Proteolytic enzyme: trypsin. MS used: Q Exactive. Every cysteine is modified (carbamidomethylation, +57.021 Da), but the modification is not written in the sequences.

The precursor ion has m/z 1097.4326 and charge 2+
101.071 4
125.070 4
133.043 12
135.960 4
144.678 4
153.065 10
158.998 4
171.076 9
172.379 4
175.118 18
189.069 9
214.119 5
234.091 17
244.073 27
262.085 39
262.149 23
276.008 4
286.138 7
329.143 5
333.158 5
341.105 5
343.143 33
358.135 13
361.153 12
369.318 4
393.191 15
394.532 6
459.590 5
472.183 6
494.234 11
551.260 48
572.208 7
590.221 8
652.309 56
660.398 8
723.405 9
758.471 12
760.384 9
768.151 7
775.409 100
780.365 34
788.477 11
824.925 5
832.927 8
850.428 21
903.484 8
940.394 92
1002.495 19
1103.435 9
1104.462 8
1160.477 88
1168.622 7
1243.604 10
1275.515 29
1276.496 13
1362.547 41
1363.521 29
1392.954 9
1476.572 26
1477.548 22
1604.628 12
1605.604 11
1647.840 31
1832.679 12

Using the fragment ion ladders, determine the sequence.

The uncharged mass of the precursor at m/z 1097.4326 (2+) is 2192.851 Da.

y ladder (C-terminus first), start = water + proton (19.018):
y1 175.118: +156.100 = R
y2 262.149: +87.031 = S
y3 393.191: +131.042 = M
y4 494.234: +101.043 = T
y5 551.260: +57.026 = G
y6 652.309: +101.049 = T
y7 780.365: +128.056 = Q
y8 940.394: +160.029 = C(+57.02)
y10 1160.477: +220.083 = a gap (could be G + Y, in either order)
y11 1275.515: +115.038 = D
y12 1362.547: +87.032 = S
y13 1476.572: +114.025 = N
y14 1604.628: +128.056 = Q
Last y ion to whole peptide (MH+): 589.23 = a gap that this step does not resolve

We read the b series from the N-terminus, starting from a proton (1.007):
b2 262.085: +261.078 = a gap (could be C(+57.02) + T, or M(+15.99) + N, in either order)
b3 361.153: +99.068 = V
b5 590.221: +229.068 = a gap (could be D + N, in either order)

These singly charged ions give only part of the sequence: <gap 261.078>V<gap 229.068>QNSD<gap 220.083>CQTGTMSR.

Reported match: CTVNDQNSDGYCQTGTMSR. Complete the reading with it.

C[Carbamidomethyl]T weighs 261.078, for the gap of 261.078.
ND weighs 229.070, for the gap of 229.068.
GY weighs 220.085, for the gap of 220.083.
Whole peptide: calculated 2192.852 Da, measured 2192.851.

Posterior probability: 99%
Fragment ions: 101.071: Q immonium | 133.043: a1 | 175.118: y1 | 214.119: int(VN) | 234.091: a2 | 244.073: b2-H2O | 262.085: b2 | 262.149: y2 | 329.143: int(VND) | 333.158: a3 | 343.143: b3-H2O | 358.135: int(NDQ) | 361.153: b3 | 393.191: y3 | 494.234: y4 | 551.260: y5 | 572.208: b5-H2O | 590.221: b5 | 652.309: y6 | 780.365: y7 | 940.394: y8 | 1160.477: y10 | 1275.515: y11 | 1362.547: y12 | 1476.572: y13 | 1604.628: y14